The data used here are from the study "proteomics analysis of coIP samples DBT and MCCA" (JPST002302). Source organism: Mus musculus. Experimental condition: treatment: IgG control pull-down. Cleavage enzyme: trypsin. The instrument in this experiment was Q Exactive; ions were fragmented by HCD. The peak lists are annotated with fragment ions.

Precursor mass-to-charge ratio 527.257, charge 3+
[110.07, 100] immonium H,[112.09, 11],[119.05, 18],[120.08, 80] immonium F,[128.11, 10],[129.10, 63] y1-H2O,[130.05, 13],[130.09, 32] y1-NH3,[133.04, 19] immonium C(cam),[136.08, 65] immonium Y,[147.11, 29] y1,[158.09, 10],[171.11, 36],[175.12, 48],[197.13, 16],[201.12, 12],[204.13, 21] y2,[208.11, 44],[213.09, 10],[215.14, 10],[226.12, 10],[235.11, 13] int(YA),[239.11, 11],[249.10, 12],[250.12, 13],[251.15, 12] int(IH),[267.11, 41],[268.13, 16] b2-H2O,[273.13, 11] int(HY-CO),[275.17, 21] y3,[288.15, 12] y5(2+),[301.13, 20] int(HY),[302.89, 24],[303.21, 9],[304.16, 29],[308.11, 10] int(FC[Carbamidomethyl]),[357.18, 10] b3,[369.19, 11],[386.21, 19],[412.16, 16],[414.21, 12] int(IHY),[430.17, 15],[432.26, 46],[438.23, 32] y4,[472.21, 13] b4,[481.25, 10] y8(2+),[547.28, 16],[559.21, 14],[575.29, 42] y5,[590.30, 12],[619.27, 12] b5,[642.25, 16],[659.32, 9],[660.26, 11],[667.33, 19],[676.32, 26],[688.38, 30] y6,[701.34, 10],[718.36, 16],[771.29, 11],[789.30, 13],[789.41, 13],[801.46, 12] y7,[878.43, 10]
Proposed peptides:
1. DK[Acetyl]ADFC[Carbamidomethyl]IIHYAGK - 0.55
2. [Acetyl]-DKADFC[Carbamidomethyl]IIHYAGK - 0.45
Positional isomers that this scan does not fully resolve.
Measured neutral mass: 1578.749 Da